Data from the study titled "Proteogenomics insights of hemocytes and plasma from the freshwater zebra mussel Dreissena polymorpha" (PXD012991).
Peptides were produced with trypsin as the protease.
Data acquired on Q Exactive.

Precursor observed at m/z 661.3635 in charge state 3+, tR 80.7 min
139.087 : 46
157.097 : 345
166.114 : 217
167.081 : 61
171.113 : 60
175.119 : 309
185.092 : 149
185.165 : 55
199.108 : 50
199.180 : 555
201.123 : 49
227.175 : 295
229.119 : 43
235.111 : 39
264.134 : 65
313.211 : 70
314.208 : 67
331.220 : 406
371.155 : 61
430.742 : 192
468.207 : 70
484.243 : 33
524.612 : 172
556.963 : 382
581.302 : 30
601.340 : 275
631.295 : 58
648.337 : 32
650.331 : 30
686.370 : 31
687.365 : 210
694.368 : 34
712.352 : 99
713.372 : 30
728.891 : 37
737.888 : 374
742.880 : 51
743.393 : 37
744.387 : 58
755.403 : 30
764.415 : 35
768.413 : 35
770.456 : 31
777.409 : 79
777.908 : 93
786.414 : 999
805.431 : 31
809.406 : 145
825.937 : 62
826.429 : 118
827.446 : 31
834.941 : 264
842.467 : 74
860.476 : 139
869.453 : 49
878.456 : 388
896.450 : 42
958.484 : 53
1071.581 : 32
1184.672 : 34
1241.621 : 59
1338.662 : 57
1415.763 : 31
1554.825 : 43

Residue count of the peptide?
18 residues long.

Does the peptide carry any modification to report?
The answer is no.

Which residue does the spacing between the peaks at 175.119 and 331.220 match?
The gap comes to 156.101. The residue that fits is arginine (R), residue mass 156.101.

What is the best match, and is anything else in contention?
LLSPPTGDLLDVLAMDRR
Conf.: 99%

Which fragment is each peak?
{"SP-CO internal": 157.097, "y(2)++": 166.114, "SP-H2O internal": 167.081, "PT-CO internal": 171.113, "y(1)": 175.119, "SP internal": 185.092, "PT internal": 199.108, "a(2)": 199.180, "LS internal": 201.123, "b(2)": 227.175, "DL internal": 229.119, "y(2)-H2O": 313.211, "b(3)": 314.208, "y(2)": 331.220, "PTGD internal": 371.155, "y(7)++": 430.742, "PPTGD internal": 468.207, "PTGDL internal": 484.243, "y(15)+++": 556.963, "y(10)++": 601.340, "y(5)-NH3": 631.295, "y(12)++": 687.365, "y(13)++": 737.888, "y(6)-H2O": 743.393, "y(6)-NH3": 744.387, "y(14)-H2O++": 777.409, "y(14)-NH3++": 777.908, "y(14)++": 786.414, "y(15)-H2O++": 825.937, "y(15)-NH3++": 826.429, "y(15)++": 834.941, "y(7)-H2O": 842.467, "y(7)": 860.476, "y(16)-H2O++": 869.453, "y(16)++": 878.456, "y(8)-NH3": 958.484}